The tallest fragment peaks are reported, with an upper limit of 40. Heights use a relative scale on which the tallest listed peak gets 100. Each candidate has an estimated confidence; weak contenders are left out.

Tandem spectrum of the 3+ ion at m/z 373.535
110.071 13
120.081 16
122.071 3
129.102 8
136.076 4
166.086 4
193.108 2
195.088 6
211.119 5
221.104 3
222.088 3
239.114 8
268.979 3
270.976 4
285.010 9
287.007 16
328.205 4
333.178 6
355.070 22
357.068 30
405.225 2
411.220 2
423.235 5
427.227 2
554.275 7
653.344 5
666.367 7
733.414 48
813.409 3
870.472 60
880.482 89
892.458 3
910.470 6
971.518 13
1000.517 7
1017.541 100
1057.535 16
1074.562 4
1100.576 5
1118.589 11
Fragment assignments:
| m/z | ion |
|---|---|
| 166.09 | y1 +F |
| 423.24 | y3 +TR |
| 554.28 | y4 +M |
| 653.34 | y5 +V |
| 405.23 | y6 2+ +R |
| 880.48 | y7 +A |
| 1017.54 | y8 +H |
| 239.11 | b2 +TH |
| 1000.52 | y8-NH3 |
| 221.10 | b2-H2O |
| 211.12 | a2 |
| 1118.59 | precursor |
| 110.07 | immonium H |
| 120.08 | immonium F |
ID: THARVMTRF (confidence 99%)
PTMs: none; Chemical formula: C48H79N17O12S; Explained intensity: 49%; Organism: Homo sapiens; Stretches of unproven order: T7-R8

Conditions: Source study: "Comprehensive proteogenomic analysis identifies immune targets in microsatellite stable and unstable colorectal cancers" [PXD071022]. The sample analysed here came from Homo sapiens. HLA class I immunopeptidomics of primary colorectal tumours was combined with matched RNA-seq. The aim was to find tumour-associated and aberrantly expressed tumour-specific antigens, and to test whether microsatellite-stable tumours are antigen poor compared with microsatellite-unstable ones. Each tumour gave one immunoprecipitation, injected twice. Recorded for this sample: material: primary tumor tissue (colon); clinical group: colorectal adenocarcinoma; extract: HLA class I peptides (W6/32 immunoprecipitation). Take into account that no protease digestion was applied to these peptides. Mass spectrometer used: Orbitrap Ascend.